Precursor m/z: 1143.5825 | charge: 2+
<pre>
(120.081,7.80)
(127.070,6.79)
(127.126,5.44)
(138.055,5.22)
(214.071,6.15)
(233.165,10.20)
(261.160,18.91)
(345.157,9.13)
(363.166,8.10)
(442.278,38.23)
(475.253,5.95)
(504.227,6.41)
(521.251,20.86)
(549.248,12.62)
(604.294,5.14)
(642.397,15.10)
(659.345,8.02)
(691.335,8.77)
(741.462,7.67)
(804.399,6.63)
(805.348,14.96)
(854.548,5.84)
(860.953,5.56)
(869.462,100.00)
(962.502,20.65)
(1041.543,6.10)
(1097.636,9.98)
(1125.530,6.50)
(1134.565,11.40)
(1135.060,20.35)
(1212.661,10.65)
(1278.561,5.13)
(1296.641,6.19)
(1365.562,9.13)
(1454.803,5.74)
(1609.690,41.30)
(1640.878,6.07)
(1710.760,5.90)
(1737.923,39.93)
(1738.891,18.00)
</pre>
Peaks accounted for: 869.46 -> y16(2+) | 1737.92 -> y16 | 442.28 -> y4 | 521.25 -> a5 | 962.50 -> y17(2+) | 1135.06 -> prec-NH3(2+) | 642.40 -> y6 | 549.25 -> b5 | 1212.66 -> y11 | 1097.64 -> y10 | 345.16 -> b4-H2O | 363.17 -> b4 | 120.08 -> immonium F | 741.46 -> y7 | 1041.54 -> y19(2+) | 1640.88 -> y15 | 854.55 -> y8 | 1454.80 -> y13 | 860.95 -> y16-NH3(2+)
Rank 1: FGSAWPGENKDNEIVSIPGLR, 0.99
Modified residues: none | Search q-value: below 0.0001 | Taxon: Cellulophaga lytica | Neutral mass: 2285.150 Da | Residues whose order the peaks leave open: F1-G2, S3-A4, G7-E8, N9-K10, N12-E13, S16-I17, P18-R21

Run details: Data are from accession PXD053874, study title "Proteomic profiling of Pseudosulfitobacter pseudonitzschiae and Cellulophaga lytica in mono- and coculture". Organisms in this study: Cellulophaga lytica and Pseudosulfitobacter pseudonitzschiae. Digested with trypsin. Note that the data were acquired on Orbitrap Exploris 480 with HCD fragmentation.